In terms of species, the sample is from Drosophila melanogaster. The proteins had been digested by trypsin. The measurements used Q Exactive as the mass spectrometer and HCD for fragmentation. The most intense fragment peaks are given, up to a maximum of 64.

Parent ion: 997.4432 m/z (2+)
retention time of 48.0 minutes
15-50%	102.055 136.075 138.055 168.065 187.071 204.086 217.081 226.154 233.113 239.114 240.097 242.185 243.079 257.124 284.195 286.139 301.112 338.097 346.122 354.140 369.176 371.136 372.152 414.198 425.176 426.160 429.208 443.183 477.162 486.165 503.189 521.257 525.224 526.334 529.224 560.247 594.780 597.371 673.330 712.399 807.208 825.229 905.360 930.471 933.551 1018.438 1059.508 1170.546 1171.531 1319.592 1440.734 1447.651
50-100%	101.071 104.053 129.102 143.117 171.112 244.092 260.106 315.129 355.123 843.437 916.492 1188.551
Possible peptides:
- AVIKNADMSEEMQQDAVD - firm
Modifications: none; Formula: C80H132N22O33S2; Theoretical neutral mass: 1992.8769 Da; Backbone bonds with an ion: 12 of 17; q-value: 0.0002; Cleavage: one end was not made by the enzyme; Residues whose order the peaks leave open: A1-V2, K4-N5, Q14-A16, V17-D18
Ion assignments:
233.11 → y2
171.11 → b2
284.20 → b3
526.33 → b5
597.37 → b6
712.40 → b7
843.44 → b8
930.47 → b9
1059.51 → b10
1188.55 → b11
594.78 → b11^2
1319.59 → b12
1447.65 → b13
286.14 → y3-18
529.22 → y5-18
521.26 → b10-18^2
1170.55 → b11-18
1171.53 → b11-17
143.12 → a2
301.11 → NAD internal
315.13 → QDA internal
346.12 → SEE internal
372.15 → QQD internal
414.20 → QDAV internal
429.21 → KNAD internal
477.16 → MSEE internal
503.19 → MQQD internal
101.07 → imm. Q
102.06 → imm. E
104.05 → imm. M